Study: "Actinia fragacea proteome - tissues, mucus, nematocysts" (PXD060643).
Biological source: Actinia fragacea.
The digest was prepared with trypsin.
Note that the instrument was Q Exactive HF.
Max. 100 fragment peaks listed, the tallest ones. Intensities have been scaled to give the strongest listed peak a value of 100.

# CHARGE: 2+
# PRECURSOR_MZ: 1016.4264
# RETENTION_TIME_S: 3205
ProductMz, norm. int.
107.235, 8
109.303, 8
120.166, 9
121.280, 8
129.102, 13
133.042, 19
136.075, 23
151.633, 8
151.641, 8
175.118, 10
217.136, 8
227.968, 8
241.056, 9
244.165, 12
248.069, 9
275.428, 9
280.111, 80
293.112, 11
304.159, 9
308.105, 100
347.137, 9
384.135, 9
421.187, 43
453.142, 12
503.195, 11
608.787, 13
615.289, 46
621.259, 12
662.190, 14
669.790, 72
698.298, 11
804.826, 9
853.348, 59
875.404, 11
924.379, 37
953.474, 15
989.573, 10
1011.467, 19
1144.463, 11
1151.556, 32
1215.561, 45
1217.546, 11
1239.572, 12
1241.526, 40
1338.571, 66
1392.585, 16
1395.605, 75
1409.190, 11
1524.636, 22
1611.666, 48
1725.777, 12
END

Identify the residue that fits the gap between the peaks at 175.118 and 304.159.
With a residue mass of 129.043, glutamate (E) matches the gap of 129.041.

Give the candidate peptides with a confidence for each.
C[Carbamidomethyl]FISEGPPGYAPYC[Carbamidomethyl]EER
Estimated confidence: 0.90
Other candidates: none found

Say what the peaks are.
y1 at 175.118; y2 at 304.159; y6 at 853.348; y7 at 924.379; y9 at 1144.463; y10 at 1241.526; y10^2 at 621.259; y11 at 1338.571; y11^2 at 669.790; y12 at 1395.605; y12^2 at 698.298; y13 at 1524.636; y14 at 1611.666; b2 at 308.105; b3 at 421.187; a1 at 133.042; a2 at 280.111; internal YC[Carbamidomethyl]E at 453.142; immonium Y at 136.075

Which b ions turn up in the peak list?
b2 and b3.

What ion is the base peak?
The ion b2 accounts for m/z 308.105: the first 2 residues (CF), charge 1+.

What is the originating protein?
Unconventional myosin-VIIa-like (LOC116295229, A0A6P8HR51, Actinia tenebrosa), residues 1185 to 1201.

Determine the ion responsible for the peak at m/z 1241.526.
Peak at m/z 1241.526, assigned y10: the last 10 residues (PGYAPYCEER), charge 1+.